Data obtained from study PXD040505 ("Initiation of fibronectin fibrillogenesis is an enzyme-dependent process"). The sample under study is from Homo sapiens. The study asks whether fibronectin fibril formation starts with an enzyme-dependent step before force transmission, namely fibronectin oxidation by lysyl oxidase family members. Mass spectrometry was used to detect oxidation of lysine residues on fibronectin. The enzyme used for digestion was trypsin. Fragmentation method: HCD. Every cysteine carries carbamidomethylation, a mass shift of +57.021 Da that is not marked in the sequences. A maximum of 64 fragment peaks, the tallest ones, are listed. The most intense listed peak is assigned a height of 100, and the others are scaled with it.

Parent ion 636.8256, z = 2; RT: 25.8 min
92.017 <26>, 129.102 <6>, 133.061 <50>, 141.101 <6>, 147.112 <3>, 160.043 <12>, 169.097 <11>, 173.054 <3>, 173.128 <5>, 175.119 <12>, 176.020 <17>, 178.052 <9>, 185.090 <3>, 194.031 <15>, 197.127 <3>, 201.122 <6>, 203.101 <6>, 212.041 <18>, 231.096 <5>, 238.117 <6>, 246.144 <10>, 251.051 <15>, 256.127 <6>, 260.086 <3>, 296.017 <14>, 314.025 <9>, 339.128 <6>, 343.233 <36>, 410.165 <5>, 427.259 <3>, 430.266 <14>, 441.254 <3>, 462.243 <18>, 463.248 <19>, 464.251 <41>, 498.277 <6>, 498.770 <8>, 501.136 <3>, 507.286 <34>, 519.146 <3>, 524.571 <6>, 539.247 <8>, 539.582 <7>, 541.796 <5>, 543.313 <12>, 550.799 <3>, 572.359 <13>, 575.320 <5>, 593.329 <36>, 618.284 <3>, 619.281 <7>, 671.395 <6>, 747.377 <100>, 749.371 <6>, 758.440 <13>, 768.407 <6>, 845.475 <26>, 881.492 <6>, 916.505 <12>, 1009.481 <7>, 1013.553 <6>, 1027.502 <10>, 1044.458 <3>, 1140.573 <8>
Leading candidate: GDSPASSKPISIN, very strong, 99%
Modifications: none | Formula: C53H89N15O21 | Calculated mass: 1271.6357 Da | Error: +0.7 ppm | Matched intensity: 31% | Bond coverage: 9 of 12 | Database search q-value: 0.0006 | Source protein: Fibronectin (FN1, P02751) | Protein positions: 1616-1628 | Organism: Homo sapiens | Neutral mass: 1271.637 Da | Peptide ends: one end was not made by the enzyme
What each peak is: 133.061 is y1, 507.286 is y10 2+, 845.475 is y8, 758.440 is y7, 543.313 is y5, 916.505 is y9, 246.144 is y2, 1027.502 is b11, 498.770 is y10-NH3 2+, 1140.573 is b12, 1009.481 is b11-H2O, 1013.553 is y10, 238.117 is SPA-H2O internal, 671.395 is y6, 498.277 is y10-H2O 2+, 339.128 is b4-H2O, 256.127 is SPA internal, 410.165 is b5-H2O, 541.796 is y11-H2O 2+, 550.799 is y11 2+, 260.086 is b3, 173.054 is b2